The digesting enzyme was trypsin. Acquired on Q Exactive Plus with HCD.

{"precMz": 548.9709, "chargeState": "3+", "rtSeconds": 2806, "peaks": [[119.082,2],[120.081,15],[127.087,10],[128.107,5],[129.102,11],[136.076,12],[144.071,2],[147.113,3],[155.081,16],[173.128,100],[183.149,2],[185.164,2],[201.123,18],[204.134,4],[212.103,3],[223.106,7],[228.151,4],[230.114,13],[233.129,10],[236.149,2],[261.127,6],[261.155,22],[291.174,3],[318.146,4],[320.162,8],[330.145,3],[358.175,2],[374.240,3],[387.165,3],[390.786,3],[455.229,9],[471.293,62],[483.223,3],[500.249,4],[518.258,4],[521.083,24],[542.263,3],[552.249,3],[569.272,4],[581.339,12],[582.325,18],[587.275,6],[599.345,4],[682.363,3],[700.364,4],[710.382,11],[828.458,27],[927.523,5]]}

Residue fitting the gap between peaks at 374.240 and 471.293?
The separation is 97.053, consistent with proline (P) at residue mass 97.053.

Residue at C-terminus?
Lysine [K].

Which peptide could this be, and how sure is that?
SIGPYSLVTQQPLGGK
Probability correct: 99%

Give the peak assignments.
y1+ at 147.113, y2+ at 204.134, y3+ at 261.155, y4+ at 374.240, y5+ at 471.293, y5++ at 236.149, y6+ at 599.345, y8+ at 828.458, y9+ at 927.523, b2+ at 201.123, b5+ at 518.258, y1-H2O+ at 129.102, y6-NH3+ at 582.325, y7-NH3+ at 710.382, b5-H2O+ at 500.249, b6-H2O+ at 587.275, b7-H2O+ at 700.364, a2+ at 173.128, internal GP-CO at 127.087, internal GP at 155.081, internal TQ-H2O at 212.103, internal TQ at 230.114, internal GPY at 318.146, internal TQQ at 358.175, imm(Y) at 136.076